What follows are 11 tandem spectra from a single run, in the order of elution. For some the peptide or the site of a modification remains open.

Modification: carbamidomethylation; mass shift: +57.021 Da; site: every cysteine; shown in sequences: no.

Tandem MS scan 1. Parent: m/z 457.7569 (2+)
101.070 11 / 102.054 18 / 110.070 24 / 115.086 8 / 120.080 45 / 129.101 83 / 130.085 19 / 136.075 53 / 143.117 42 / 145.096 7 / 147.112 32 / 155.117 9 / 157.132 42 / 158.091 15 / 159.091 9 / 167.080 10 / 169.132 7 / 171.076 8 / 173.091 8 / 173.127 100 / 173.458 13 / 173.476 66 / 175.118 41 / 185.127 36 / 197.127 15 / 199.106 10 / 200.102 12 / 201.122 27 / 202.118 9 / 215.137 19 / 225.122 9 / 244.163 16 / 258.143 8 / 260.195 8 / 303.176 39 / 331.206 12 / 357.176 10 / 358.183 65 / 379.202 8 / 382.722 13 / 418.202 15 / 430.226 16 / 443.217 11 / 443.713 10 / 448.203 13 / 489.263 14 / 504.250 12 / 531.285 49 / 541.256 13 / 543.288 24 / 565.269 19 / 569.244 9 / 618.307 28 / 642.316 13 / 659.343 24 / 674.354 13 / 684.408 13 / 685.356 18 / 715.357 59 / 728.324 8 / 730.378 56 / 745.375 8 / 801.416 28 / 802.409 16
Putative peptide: LAAQLDGAR (99%)
Molecular formula: C38H67N13O13
Residues whose order the peaks leave open: G7-A8
Assignments:
mz,ion
175.118,y1
303.176,y3
418.202,y4
531.285,y5
659.343,y6
730.378,y7
801.416,y8
185.127,b2
158.091,y1-NH3
642.316,y6-NH3
357.176,y7-NH3²⁺
157.132,a2
101.070,Q immonium

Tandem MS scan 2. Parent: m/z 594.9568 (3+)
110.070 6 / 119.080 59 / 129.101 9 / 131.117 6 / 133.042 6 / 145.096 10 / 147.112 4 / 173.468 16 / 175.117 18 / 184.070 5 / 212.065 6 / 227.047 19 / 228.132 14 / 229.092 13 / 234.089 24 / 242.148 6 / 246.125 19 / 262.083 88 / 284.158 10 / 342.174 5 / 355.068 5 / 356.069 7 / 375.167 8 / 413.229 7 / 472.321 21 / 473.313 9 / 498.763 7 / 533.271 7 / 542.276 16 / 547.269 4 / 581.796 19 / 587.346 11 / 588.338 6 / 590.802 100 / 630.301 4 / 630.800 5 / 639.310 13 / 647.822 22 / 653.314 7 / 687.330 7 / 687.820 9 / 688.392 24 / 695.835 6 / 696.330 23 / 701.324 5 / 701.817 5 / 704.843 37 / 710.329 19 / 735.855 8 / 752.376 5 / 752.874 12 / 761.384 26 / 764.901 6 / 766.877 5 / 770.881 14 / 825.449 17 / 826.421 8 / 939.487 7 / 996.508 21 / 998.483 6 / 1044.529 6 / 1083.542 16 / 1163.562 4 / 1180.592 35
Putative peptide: TCINNPSGNHTDALIR (99%)
Molecular formula: C72H119N25O26S
Residues whose order the peaks leave open: T1-C2, A13-I15
Assignments:
mz,ion
175.117,y1
472.321,y4
587.346,y5
688.392,y6
825.449,y7
413.229,y7²⁺
939.487,y8
996.508,y9
498.763,y9²⁺
1083.542,y10
542.276,y10²⁺
1180.592,y11
590.802,y11²⁺
647.822,y12²⁺
704.843,y13²⁺
761.384,y14²⁺
262.083,b2
375.167,b3
533.271,y10-H2O²⁺
1163.562,y11-NH3
581.796,y11-H2O²⁺
639.310,y12-NH3²⁺
695.835,y13-H2O²⁺
696.330,y13-NH3²⁺
752.376,y14-H2O²⁺
752.874,y14-NH3²⁺
234.089,a2
228.132,internal IN
229.092,internal NN
342.174,internal INN
110.070,H immonium
133.042,C(cam) immonium

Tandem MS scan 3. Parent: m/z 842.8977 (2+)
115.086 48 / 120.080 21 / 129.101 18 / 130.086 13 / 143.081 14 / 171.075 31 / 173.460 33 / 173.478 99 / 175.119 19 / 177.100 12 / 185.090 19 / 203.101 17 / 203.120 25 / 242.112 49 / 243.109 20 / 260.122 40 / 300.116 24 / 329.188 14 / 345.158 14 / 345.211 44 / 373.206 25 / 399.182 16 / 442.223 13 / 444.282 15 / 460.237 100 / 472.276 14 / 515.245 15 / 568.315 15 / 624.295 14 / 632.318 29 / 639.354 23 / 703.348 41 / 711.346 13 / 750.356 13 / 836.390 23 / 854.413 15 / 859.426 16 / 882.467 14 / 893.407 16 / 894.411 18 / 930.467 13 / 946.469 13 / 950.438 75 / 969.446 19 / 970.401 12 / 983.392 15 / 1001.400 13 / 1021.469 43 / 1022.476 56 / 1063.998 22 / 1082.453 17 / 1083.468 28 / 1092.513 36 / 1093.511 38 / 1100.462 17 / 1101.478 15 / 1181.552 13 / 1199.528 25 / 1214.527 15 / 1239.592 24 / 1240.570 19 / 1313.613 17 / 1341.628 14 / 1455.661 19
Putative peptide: MVGGTFAAGGGGGSAGAGFR (90%)
Molecular formula: C71H109N23O23S
Protein: Type I cytoskeletal 47 kDa-like isoform X1 (ROHU_037179, A0A498M162)
Species: Labeo rohita
Residues whose order the peaks leave open: M1-G4, G11-F19
Assignments:
mz,ion
175.119,y1
836.390,y10
893.407,y11
950.438,y12
1021.469,y13
1092.513,y14
1239.592,y15
345.158,b4
203.120,a2
120.080,F immonium
894.411,y11 13C
1093.511,y14 13C

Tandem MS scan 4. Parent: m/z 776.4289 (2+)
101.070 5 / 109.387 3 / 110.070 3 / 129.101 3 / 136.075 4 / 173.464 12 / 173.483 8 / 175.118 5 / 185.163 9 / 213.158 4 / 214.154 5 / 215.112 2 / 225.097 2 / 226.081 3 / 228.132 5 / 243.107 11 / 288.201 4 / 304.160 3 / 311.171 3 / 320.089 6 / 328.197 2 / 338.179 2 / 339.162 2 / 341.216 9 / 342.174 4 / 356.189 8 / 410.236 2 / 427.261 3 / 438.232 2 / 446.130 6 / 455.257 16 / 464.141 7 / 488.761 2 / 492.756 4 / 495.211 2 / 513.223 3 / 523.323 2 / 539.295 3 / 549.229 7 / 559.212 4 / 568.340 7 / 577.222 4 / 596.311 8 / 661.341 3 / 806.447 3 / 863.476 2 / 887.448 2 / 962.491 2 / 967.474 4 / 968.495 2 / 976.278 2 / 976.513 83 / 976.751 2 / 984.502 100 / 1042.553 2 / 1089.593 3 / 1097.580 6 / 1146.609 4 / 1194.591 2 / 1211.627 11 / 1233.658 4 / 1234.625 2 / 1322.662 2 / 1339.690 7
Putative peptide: IVQNIPNNELIER (99%)
Molecular formula: C67H114N20O22
Residues whose order the peaks leave open: I1-V2, N7-I11
Assignments:
mz,ion
175.118,y1
304.160,y2
887.448,y7
984.502,y8
492.756,y8²⁺
1097.580,y9
1211.627,y10
1339.690,y11
213.158,b2
341.216,b3
455.257,b4
568.340,b5
967.474,y8-NH3
1194.591,y10-NH3
1322.662,y11-NH3
661.341,y11-H2O²⁺
438.232,b4-NH3
185.163,a2
427.261,a4
215.112,internal QN-CO
228.132,internal VQ
243.107,internal QN
342.174,internal VQN
356.189,internal QNI
101.070,Q immonium

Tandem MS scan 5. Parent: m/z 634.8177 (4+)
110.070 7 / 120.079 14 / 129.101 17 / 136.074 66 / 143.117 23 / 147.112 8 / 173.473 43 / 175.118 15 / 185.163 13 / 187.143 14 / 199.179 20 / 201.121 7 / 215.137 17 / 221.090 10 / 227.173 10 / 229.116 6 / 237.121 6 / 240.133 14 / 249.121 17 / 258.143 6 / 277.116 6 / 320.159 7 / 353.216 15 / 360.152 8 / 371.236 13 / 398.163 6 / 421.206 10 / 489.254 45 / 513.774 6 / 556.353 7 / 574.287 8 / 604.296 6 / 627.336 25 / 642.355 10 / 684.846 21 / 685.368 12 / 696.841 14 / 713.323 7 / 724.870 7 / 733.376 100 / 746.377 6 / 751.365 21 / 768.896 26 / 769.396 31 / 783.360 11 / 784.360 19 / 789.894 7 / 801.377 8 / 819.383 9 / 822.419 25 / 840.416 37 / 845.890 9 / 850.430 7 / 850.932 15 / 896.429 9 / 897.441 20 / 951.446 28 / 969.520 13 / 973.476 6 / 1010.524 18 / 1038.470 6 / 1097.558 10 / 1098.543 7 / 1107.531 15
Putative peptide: EFTITGSTYAPDGQVFHEGKPVR (90%)
Molecular formula: C114H170N30O36
Protein: Calcium-transporting ATPase (ROHU_016228, A0A498NKL7)
Species: Labeo rohita
Residues whose order the peaks leave open: E1-F2, T3-T8, G13-V15, F16-E18, G19-K20, P21-V22
Assignments:
mz,ion
175.118,y1
371.236,y3
556.353,y5
969.520,y8
627.336,y11²⁺
684.846,y12²⁺
733.376,y13²⁺
489.254,y13³⁺
768.896,y14²⁺
850.430,y15²⁺
277.116,b2
724.870,y13-NH3²⁺
360.152,b3-H2O
574.287,b5-H2O
819.383,b8-H2O
249.121,a2
187.143,internal TI-CO
215.137,internal TI
398.163,internal PDGQ
110.070,H immonium
120.079,F immonium
136.074,Y immonium
769.396,y14²⁺ 13C
850.932,y15²⁺ 13C
Another precursor seems to contribute: YGVEAFNDSLR/2 at m/z 635.81, with b2 221.090, b3 320.159, y6 751.365, y8 951.446, y10 1107.531

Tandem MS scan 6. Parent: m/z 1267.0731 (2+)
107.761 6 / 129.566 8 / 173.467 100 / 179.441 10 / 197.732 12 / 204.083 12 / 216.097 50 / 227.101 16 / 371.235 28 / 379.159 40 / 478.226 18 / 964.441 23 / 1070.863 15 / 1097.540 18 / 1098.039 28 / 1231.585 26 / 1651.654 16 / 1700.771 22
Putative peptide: SQYVEPEPENEPEYEDVQPVR (90%)
Molecular formula: C110H161N27O42
Residues whose order the peaks leave open: S1-Q2, E5-E7, P8-E11, P12-Q18, P19-R21
Assignments:
mz,ion
371.235,y3
1231.585,y10
1700.771,y14
216.097,b2
379.159,b3
478.226,b4
227.101,internal EP

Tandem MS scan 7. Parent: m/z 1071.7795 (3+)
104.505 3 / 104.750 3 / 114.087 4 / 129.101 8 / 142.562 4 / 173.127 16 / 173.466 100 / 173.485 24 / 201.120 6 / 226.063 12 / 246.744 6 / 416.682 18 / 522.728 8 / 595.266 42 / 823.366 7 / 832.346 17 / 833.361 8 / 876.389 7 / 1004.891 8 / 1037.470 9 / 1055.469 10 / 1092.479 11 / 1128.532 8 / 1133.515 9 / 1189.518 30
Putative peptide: TVSDCCPDFWSHCLGTTPPYPPSSCER (60%) / anything else (40%)
Assignments:
mz,ion
832.346,y7
416.682,y7²⁺
1092.479,y9
1189.518,y10
595.266,y10²⁺
201.120,b2
173.127,a2

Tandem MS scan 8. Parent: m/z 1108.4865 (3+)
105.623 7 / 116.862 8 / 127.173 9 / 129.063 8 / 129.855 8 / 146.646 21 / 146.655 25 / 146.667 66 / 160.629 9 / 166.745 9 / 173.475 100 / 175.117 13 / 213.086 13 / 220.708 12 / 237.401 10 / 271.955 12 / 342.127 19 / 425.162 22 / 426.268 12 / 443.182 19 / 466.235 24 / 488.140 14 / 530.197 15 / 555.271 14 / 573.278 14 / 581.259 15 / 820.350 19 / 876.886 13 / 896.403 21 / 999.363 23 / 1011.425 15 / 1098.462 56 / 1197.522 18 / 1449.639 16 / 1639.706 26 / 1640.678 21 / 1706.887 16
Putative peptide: QTETLPCDDPVDAELPDETVSDSEVDSGFR (90%)
Molecular formula: C137H211N35O59S
Protein: Calpain-2 catalytic subunit-like protein (ROHU_023425, A0A498N161)
Species: Labeo rohita
Residues whose order the peaks leave open: Q1-L5, P6-E14, P16-T19, S23-V25, S27-F29
Assignments:
mz,ion
175.117,y1
466.235,y4
581.259,y5
896.403,y8
1011.425,y9
1098.462,y10
1197.522,y11
1639.706,y15
820.350,y15²⁺
876.886,y16²⁺
573.278,b5
213.086,b2-NH3
342.127,b3-NH3
555.271,b5-H2O
488.140,internal PCDD

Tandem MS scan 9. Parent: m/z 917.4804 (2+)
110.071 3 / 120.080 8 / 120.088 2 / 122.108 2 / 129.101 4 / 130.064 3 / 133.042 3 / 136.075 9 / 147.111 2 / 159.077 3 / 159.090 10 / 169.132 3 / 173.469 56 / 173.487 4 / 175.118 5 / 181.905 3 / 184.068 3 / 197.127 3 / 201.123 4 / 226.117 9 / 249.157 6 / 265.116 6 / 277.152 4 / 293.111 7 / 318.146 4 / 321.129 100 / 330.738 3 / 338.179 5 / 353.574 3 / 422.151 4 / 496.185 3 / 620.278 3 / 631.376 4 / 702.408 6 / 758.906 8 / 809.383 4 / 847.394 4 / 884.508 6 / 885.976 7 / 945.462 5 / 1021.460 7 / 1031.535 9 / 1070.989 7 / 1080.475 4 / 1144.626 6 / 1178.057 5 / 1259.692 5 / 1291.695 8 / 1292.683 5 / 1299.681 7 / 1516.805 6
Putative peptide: LGM(+15.99)PQFLSQEAQSLLR (90%)
Molecular formula: C80H132N22O25S
Residues whose order the peaks leave open: L1-M3, P4-Q5, S8-L15
Assignments:
mz,ion
175.118,y1
1031.535,y9
1144.626,y10
1291.695,y11
1516.805,y13
758.906,y13²⁺
318.146,b3
120.080,F immonium

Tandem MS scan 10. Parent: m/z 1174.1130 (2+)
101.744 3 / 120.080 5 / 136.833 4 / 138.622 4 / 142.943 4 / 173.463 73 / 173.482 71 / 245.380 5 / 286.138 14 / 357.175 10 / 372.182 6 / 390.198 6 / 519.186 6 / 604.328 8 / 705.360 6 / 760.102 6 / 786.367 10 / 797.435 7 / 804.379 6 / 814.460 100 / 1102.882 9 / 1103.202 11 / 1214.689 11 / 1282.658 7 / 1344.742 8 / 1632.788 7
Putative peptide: DGLATSGTTSLESSLIPLTLENK (90%)
Molecular formula: C100H171N25O39
Protein: Apolipoprotein B-100-like protein (ROHU_027250, A0A498LFK2)
Species: Labeo rohita
Residues whose order the peaks leave open: D1-L3, T5-T9, S10-E12, S13-I16, P17-L18, T19-L20, E21-K23
Assignments:
mz,ion
390.198,y3
604.328,y5
814.460,y7
1214.689,y11
286.138,b3
357.175,b4
804.379,b9
372.182,y3-H2O
797.435,y7-NH3
786.367,b9-H2O

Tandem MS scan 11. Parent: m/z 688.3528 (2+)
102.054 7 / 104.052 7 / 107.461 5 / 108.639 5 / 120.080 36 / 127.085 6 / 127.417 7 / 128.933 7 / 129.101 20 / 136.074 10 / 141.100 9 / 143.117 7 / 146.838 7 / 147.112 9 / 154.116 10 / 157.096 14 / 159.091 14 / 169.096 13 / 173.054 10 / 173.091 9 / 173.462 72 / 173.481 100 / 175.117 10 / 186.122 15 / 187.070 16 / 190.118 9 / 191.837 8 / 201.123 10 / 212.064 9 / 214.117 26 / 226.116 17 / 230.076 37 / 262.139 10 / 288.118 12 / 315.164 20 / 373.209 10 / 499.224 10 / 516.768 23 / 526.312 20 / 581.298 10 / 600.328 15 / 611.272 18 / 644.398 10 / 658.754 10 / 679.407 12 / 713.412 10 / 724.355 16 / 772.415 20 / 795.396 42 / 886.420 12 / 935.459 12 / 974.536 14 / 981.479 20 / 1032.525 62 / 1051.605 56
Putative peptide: (-17.03)-QAVIWALESGYR (90%)
Molecular formula: C64H94N16O18
Residues whose order the peaks leave open: Q1-I4, E8-Y11
Assignments:
mz,ion
175.117,y1
611.272,y5
724.355,y6
795.396,y7
981.479,y8
581.298,b5
102.054,E immonium
136.074,Y immonium
159.091,W immonium

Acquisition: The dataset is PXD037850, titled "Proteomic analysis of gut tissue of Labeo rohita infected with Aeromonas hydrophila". The sample under study is from Labeo rohita. Conditions of this sample: material: intestine tissue; treatment: vehicle (PBS injection); time: 48 hours post infection. The digesting enzyme was trypsin. Mass spectrometer: Orbitrap Fusion. Fragmentation method: HCD.